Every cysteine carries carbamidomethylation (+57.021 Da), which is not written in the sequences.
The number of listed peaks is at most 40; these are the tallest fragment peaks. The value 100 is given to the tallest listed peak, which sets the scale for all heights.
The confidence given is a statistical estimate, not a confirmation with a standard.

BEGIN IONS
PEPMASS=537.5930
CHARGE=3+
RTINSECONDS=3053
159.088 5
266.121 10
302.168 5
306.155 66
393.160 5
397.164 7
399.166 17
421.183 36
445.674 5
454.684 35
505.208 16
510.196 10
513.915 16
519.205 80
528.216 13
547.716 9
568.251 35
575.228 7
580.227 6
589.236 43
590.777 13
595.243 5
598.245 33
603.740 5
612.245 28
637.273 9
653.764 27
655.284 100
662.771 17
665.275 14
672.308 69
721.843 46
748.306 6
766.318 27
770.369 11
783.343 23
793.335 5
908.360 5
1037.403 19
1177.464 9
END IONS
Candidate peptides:
1. APVYFEWDSANRR	90%
Elemental formula: C73H103N21O21; Share of listed intensity explained: 18%; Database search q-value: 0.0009; Source protein: Tail tubular protein B (gp34, A9J7C0); Neutral mass: 1609.757 Da
Peak assignments:
302.168 → y5 2+
513.915 → y12 3+
590.777 → y9 2+
672.308 → y10 2+
721.843 → y11 2+
770.369 → y12 2+

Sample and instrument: The material is from Pseudomonas phage LUZ19. Protein digestion was performed with trypsin. Data were collected on impact II.